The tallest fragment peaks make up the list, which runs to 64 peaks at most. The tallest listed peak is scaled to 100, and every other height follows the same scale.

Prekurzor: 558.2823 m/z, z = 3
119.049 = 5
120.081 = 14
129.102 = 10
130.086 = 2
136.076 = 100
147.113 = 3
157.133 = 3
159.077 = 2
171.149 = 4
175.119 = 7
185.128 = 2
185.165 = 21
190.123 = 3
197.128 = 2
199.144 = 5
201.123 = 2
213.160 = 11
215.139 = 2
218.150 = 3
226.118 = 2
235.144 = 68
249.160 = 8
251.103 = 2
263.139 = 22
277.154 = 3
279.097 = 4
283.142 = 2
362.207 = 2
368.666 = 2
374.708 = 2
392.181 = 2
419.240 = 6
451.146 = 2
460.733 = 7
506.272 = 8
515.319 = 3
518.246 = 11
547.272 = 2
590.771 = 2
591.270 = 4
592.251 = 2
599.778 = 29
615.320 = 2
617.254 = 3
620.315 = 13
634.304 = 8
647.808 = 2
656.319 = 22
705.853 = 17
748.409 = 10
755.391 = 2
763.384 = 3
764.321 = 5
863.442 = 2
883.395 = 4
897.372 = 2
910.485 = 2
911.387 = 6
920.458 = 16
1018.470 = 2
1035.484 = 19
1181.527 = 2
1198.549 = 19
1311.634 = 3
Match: YVVLYDGDKNSPFR, 99%
Modifications: none; Precursor error: -0.4 ppm; From protein: Flagellar assembly factor FliW (fliW, A3DHL3); Location: 34-47; Organism: Acetivibrio thermocellus
Peak annotations: 136.076 (imm. Y) | 235.144 (a2) | 599.778 (y10++) | 263.139 (b2) | 656.319 (y11++) | 185.165 (int VL-CO) | 1035.484 (y9) | 1198.549 (y10) | 705.853 (y12++) | 920.458 (y8) | 120.081 (imm. F) | 620.315 (y5) | 518.246 (y9++) | 213.160 (int VL) | 748.409 (y6) | 249.160 (int LY-CO) | 506.272 (y4) | 460.733 (y8++) | 175.119 (y1) | 419.240 (y3) | 199.144 (int VV) | 591.270 (y10-NH3++) | 279.097 (int YD) | 171.149 (int VV-CO) | 1311.634 (y11) | 277.154 (int LY) | 362.207 (b3) | 451.146 (int YDGD) | 863.442 (y7) | 647.808 (y11-NH3++) | 251.103 (int YD-CO) | 392.181 (int LYD) | 374.708 (y6++) | 590.771 (y10-H2O++) | 1181.527 (y10-NH3) | 755.391 (y13++)
Probably mixed in: DTERDFFMSAEEAK (3+, m/z 559.25): 147.113 (y1) | 218.150 (y2) | 547.272 (y5) | 617.254 (b5) | 634.304 (y6) | 764.321 (b6) | 911.387 (b7)

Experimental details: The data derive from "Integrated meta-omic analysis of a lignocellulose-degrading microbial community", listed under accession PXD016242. Conditions of this sample: organism: SEM1b microbial consortium (Ruminiclostridium thermocellum, Coprothermobacter proteolyticus, Methanothermobacter thermautotrophicus and others); material: cells from culture; medium: spruce cellulose medium; time: 13 h. Protein cleavage by trypsin. Acquisition: HCD on Q Exactive.